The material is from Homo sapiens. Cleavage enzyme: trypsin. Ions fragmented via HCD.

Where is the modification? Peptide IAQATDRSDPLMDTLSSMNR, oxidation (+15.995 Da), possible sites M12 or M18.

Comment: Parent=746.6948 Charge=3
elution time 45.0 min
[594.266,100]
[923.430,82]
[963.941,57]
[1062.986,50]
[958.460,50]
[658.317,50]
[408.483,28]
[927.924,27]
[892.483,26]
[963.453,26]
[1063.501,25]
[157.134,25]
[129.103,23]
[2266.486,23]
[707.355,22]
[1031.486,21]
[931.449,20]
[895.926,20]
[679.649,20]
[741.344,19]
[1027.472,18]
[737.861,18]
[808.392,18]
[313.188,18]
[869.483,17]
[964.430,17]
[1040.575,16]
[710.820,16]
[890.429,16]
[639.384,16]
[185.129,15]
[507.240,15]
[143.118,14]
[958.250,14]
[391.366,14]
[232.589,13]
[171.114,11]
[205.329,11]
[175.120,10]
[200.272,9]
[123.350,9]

The modification is on M12: IAQATDRSDPLM[+15.9949]DTLSSMNR. Evidence: y(5) at 594.266, b(12) 2+ at 658.317 and y(8) at 923.430. Fits M12. Does not fit M18.

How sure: 99%
Peaks accounted for: 157.134: a(2); 175.120: y(1); 185.129: b(2); 313.188: b(3); 507.240: y(4); 594.266: y(5); 658.317: b(12) 2+; 707.355: y(6); 808.392: y(7); 895.926: y(16)-CH4SO 2+; 923.430: y(8); 927.924: y(16) 2+; 931.449: y(17)-CH4SO 2+; 958.460: b(9); 963.453: y(17) 2+; 1027.472: y(18) 2+; 1062.986: y(19) 2+